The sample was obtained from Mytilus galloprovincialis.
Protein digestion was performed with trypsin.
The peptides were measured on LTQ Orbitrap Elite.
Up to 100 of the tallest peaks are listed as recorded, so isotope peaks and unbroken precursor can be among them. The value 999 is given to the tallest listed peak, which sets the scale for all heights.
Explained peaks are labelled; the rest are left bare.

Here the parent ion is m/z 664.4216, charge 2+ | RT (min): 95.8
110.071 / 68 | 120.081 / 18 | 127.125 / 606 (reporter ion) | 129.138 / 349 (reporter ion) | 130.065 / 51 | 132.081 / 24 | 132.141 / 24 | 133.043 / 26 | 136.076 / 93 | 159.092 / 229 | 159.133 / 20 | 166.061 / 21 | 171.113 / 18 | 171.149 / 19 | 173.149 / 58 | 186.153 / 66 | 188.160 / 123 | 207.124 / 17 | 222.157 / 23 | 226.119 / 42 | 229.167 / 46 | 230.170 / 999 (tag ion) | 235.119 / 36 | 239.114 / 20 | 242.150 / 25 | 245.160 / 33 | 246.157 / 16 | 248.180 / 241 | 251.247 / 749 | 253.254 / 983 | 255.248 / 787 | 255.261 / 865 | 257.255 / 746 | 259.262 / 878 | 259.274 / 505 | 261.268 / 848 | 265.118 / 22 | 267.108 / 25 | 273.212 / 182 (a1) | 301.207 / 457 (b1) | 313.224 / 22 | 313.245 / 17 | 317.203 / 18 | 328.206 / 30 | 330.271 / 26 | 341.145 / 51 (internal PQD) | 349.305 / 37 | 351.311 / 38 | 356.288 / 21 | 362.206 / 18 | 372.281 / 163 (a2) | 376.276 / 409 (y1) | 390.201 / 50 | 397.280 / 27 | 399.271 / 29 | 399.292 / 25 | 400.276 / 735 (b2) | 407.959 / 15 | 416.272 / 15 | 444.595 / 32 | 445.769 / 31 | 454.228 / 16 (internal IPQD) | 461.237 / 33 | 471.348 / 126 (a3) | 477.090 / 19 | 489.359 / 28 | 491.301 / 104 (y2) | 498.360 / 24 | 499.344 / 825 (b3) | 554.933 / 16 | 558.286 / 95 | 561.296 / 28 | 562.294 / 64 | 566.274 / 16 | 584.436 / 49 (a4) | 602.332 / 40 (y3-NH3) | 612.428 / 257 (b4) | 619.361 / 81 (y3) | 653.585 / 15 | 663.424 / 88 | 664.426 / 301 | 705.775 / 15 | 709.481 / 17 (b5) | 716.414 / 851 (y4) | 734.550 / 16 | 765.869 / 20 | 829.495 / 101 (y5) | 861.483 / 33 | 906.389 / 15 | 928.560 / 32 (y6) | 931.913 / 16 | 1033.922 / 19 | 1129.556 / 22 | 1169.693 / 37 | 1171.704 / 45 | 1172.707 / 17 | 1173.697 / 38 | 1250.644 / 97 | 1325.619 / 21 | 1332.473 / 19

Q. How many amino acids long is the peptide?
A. 8 residues long.

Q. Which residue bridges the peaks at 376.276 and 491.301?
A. They sit 115.025 apart, and that matches aspartate (D) (residue mass 115.027).

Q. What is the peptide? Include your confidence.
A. [+229.1629]-AVVIPQDK[+229.1629]
Conf.: 0.99

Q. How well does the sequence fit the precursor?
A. The theoretical value, m/z 664.4211, yields a relative error of +0.7 ppm.

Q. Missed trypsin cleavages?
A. Zero missed sites.